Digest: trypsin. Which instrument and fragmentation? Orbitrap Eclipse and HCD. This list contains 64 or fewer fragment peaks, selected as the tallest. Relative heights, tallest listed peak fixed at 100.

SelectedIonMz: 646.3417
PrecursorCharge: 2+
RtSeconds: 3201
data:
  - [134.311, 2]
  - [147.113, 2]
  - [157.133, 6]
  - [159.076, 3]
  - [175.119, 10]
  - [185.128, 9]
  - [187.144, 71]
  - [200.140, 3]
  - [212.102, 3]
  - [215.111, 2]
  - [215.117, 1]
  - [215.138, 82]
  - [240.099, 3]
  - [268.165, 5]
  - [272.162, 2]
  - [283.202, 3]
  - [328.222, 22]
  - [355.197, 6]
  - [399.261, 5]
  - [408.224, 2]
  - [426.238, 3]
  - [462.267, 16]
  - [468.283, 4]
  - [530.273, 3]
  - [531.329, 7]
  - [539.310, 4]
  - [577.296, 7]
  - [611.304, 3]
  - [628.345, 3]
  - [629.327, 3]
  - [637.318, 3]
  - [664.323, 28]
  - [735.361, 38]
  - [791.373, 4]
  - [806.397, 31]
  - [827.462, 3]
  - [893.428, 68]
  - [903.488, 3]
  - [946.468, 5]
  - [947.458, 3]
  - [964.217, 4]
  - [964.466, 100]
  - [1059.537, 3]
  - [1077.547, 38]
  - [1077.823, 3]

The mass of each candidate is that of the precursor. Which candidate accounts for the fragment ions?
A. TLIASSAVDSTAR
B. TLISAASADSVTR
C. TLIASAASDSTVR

Choose C, TLIASAASDSTVR. In terms of matched b and y ions, the counts are 8 for A, 9 for B and 12 for C.

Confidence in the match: 0.99
Annotation: 157.133 int IA-CO; 159.076 int AS; 175.119 y1; 185.128 int IA; 187.144 a2; 215.138 b2; 328.222 b3; 399.261 b4; 462.267 y4; 468.283 b5-H2O; 530.273 y11-H2O^2+; 577.296 y5; 664.323 y6; 735.361 y7; 806.397 y8; 893.428 y9; 964.466 y10; 1059.537 y11-H2O; 1077.547 y11